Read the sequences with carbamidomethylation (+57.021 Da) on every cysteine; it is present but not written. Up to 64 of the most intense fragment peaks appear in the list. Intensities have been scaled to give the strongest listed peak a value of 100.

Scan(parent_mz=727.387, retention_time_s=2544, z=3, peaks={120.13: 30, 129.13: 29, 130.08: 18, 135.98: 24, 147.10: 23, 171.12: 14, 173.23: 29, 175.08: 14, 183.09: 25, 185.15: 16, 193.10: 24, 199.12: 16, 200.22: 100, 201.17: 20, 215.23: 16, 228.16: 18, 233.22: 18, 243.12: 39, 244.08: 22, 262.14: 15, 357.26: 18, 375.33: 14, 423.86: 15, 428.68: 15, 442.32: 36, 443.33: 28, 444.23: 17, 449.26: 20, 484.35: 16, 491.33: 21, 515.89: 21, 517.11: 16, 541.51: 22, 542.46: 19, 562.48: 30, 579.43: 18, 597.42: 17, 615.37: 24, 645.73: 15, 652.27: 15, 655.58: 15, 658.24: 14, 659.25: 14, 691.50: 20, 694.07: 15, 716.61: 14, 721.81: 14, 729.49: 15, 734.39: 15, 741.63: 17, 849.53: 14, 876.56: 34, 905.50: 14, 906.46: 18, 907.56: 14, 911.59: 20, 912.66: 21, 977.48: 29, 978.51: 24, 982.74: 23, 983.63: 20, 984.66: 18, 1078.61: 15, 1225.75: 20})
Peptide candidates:
#1 NIPTTTTLIFTTGQEAGSLSK 0.99
Calculated monoisotopic mass: 2179.1372 Da
Intensity explained: 30%
Annotation: 200.22 (a(2)); 876.56 (y(9)); 120.13 (Imm-F); 562.48 (y(6)); 129.13 (y(1)-H2O); 977.48 (y(10) or y(19) 2+); 147.10 (y(1)); 491.33 (y(5)); 1225.75 (y(12)); 691.50 (y(7)); 228.16 (b(2)); 1078.61 (y(11)); 729.49 (b(7)); 721.81 (precursor-H2O 3+)

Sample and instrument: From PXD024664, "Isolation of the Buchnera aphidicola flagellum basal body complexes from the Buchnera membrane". Sample from Buchnera aphidicola str. APS (Acyrthosiphon pisum). Sample details: strain: APS (symbiont of Acyrthosiphon pisum); material: Buchnera cells isolated from pea aphids; host: Acyrthosiphon pisum line LSR1, 4th instar. The peptides come from proteins digested with trypsin. Mass spectrometer used: Orbitrap Fusion. Fragment masses are of low resolution, good to about 0.5 m/z.